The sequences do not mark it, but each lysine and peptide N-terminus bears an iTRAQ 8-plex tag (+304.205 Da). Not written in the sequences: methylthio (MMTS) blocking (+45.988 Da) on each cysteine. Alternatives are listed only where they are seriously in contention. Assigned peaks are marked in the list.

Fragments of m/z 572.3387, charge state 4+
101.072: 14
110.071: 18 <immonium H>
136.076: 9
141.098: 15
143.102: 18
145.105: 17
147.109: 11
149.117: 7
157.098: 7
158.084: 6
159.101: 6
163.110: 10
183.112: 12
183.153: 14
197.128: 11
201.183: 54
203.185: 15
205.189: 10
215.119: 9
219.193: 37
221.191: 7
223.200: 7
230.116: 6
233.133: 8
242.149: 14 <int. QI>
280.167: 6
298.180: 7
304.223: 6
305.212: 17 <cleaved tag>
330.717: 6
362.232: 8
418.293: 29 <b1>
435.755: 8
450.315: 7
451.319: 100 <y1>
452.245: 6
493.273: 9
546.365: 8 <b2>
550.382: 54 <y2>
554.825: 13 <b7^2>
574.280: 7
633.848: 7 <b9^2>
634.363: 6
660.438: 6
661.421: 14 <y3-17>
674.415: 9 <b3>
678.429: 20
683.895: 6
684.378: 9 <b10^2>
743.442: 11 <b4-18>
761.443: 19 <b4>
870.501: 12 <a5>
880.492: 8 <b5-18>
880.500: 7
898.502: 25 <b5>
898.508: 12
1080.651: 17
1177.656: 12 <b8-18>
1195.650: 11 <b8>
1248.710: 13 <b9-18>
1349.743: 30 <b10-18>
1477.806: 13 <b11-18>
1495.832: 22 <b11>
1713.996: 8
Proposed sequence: LQQSHPLSATQIQVK 99%
Modified residues: only the fixed ones; Elemental formula: C87[13C]14H172N28[15N]2O29; Error: -2.6 ppm; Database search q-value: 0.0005; Protein match: Spectrin alpha chain, non-erythrocytic 1 (SPTAN1, Q13813); Location: 321-335; Neutral mass: 2285.326 Da; Residues the ladder does not order: P6-L7, I12-Q13

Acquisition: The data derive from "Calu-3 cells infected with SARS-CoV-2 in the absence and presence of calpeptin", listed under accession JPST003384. Origin (species): Homo sapiens. Conditions of this sample: strain: Calu-3; material: cells. The digesting enzyme was trypsin. The peptides were measured on TripleTOF 5600.